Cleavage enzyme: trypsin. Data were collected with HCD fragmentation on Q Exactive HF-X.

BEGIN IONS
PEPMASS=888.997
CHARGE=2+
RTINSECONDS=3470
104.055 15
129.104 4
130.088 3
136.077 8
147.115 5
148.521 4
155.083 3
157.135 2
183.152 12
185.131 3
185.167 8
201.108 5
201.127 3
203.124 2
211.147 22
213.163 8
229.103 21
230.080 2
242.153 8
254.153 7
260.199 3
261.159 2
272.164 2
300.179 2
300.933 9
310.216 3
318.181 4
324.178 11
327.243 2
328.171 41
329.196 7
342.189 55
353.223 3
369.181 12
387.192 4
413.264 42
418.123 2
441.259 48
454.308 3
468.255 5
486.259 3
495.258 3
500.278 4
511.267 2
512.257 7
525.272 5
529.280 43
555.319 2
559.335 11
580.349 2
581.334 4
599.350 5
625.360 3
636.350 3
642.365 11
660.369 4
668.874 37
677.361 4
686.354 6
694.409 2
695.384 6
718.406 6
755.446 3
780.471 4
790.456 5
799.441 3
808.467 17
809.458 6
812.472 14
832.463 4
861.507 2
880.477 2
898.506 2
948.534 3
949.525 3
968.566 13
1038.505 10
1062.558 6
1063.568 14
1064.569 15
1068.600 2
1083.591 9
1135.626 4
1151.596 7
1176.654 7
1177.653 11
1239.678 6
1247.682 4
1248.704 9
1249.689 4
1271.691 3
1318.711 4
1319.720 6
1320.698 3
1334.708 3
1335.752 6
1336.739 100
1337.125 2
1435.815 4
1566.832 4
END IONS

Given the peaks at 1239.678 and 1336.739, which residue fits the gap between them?
For a gap of 97.061, the match is proline (P), with residue mass 97.053.

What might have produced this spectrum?
LPMVPGVDGVGLLPNGNK
Confidence in the match: 0.99

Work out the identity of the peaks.
y1 (147.115), y2 (261.159), y3 (318.181), y5 (529.280), y6 (642.365), y7 (755.446), y8 (812.472), y10 (968.566), y11 (1083.591), y13 (1239.678), y14 (1336.739), y14²⁺ (668.874), y15 (1435.815), y15²⁺ (718.406), y17²⁺ (832.463), b2 (211.147), b3 (342.189), b4 (441.259), b7 (694.409), b12 (1135.626), y1-H2O (129.104), y1-NH3 (130.088), y5-NH3 (512.257), y14-NH3 (1319.720), b3-H2O (324.178), a2 (183.152), a4 (413.264), precursor-NH3²⁺ (880.477), internal-PG (155.083), internal-PM-CO (201.108), internal-PM (229.103), internal-VPG (254.153), internal-PMV (328.171), internal-VPGV (353.223), internal-PGVD (369.181), internal-PGVDGV (525.272), immonium M (104.055)

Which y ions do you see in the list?
y1, y2, y3, y5, y6, y7, y8, y10, y11, y13, y14, y15 and y17.

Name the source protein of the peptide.
Zinc-binding alcohol dehydrogenase family protein (KII88_04915, A0AB35FZP0, Leuconostoc gelidum), residues 57 to 74 (shared; other genes: 2).

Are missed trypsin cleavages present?
None.

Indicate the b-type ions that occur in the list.
b2, b3, b4, b7 and b12.